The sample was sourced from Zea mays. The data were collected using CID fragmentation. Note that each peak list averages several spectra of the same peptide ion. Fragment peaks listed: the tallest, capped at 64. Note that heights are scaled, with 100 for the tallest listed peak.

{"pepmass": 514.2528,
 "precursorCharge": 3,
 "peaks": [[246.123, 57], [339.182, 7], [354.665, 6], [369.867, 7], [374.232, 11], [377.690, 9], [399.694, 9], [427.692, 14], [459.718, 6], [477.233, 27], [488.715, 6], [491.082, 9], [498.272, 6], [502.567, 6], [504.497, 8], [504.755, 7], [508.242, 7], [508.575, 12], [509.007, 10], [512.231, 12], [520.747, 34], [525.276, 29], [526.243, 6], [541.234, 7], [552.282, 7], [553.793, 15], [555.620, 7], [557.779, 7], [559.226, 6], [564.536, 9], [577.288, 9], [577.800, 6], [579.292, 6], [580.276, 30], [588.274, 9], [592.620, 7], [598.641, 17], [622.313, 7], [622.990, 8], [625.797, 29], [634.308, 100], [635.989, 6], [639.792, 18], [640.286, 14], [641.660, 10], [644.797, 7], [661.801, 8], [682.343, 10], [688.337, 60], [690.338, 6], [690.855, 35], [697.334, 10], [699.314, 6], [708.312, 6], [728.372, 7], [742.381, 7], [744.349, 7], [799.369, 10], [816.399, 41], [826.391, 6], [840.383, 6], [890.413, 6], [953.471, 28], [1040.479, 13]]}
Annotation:
m/z 246.123: a2
m/z 477.233: y7 2+
m/z 508.242: p-H2O 3+
m/z 508.575: p-NH3 3+
m/z 512.231: y8-NH3 2+
m/z 520.747: y8 2+
m/z 525.276: y4
m/z 577.288: y9 2+
m/z 588.274: b5
m/z 625.797: y10-NH3 2+
m/z 634.308: y10 2+
m/z 682.343: y11-NH3 2+
m/z 688.337: y5
m/z 690.855: y11 2+
m/z 708.312: b6-NH3
m/z 799.369: y6-NH3
m/z 816.399: y6
m/z 953.471: y7
m/z 1040.479: y8
Proposed sequence: C(cam)INLSHQYVNHR (confidence 0.99)
Molecular formula: C65H101N23O19S; Matched intensity: 57%; Bonds covered: 8 of 11; Order not shown by the fragments: V9-R12